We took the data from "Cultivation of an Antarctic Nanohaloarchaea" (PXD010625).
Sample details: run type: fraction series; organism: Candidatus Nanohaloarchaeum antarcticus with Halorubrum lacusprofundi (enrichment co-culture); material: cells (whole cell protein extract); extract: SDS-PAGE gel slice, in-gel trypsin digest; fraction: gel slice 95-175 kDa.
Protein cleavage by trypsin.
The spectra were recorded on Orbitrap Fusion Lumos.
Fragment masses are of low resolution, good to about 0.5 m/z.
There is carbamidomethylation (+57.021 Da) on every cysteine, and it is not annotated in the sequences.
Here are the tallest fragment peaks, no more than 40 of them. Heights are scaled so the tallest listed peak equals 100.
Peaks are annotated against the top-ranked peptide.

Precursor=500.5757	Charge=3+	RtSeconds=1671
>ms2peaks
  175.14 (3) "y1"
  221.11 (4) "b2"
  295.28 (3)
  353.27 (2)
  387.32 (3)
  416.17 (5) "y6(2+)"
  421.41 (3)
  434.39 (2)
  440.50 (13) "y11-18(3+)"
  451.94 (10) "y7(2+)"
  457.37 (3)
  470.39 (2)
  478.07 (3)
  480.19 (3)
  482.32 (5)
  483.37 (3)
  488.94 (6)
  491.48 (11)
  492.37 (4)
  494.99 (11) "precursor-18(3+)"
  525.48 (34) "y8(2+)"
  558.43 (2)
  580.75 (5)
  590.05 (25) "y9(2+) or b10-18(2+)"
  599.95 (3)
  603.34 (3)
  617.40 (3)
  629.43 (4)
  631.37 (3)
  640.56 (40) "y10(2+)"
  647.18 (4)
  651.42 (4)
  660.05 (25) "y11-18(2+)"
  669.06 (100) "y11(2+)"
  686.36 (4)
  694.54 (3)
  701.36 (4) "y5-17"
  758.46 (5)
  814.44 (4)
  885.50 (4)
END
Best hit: YGTEFALEERER, secure, 99%
PTMs: none | Precursor error: +0.0 ppm | Explained intensity: 73% | Cleavages seen: 6 of 11 | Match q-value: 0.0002 | Order taken from the database: T3-E4, L7-E11